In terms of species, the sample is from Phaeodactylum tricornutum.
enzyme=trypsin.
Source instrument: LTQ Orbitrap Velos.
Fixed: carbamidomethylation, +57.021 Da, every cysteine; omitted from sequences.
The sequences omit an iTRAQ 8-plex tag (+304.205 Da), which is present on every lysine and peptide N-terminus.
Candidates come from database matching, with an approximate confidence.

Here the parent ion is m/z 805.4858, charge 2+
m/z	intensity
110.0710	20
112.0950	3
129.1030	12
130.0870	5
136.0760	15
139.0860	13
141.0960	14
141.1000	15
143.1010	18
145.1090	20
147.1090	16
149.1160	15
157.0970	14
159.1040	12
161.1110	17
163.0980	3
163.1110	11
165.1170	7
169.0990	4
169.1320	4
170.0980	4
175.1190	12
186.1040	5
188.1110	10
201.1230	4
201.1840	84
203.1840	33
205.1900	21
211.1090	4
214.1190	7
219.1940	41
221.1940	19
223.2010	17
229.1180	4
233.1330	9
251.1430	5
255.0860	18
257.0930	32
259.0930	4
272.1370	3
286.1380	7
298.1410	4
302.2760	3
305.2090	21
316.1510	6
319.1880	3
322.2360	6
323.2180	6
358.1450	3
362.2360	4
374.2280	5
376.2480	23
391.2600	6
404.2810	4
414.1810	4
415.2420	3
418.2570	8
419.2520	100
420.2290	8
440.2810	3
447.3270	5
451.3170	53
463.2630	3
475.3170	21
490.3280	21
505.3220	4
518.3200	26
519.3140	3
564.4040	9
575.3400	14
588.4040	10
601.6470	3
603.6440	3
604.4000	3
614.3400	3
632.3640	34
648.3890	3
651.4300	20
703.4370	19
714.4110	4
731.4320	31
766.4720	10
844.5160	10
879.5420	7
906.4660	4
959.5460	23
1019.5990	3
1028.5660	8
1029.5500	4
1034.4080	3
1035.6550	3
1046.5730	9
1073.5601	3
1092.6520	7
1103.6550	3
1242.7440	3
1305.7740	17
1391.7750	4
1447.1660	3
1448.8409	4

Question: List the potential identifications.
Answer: NVGGVLDSLK, 99%

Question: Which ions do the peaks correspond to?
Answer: {"451.3170": "y1", "564.4040": "y2", "651.4300": "y3", "766.4720": "y4", "879.5420": "y5", "440.2810": "y5^2+", "1092.6520": "y8", "419.2520": "b1", "518.3200": "b2", "575.3400": "b3", "632.3640": "b4", "731.4320": "b5", "844.5160": "b6", "959.5460": "b7", "1046.5730": "b8", "714.4110": "b5-NH3", "1028.5660": "b8-H2O", "1029.5500": "b8-NH3", "391.2600": "a1", "490.3280": "a2", "703.4370": "a5", "214.1190": "VGG internal", "298.1410": "LDS-H2O internal", "316.1510": "LDS internal", "305.2090": "tag ion"}

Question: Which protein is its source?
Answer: Eukaryotic translation initiation factor 3 subunit M (PTTT1_LOCUS25310, A0A8J9S7X9), residues 381 to 390.

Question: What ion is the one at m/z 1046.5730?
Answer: The peak at m/z 1046.5730 is the ion b8, which here means the first 8 residues (NVGGVLDS), charge 1+.

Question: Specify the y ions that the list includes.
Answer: y1, y2, y3, y4, y5 and y8.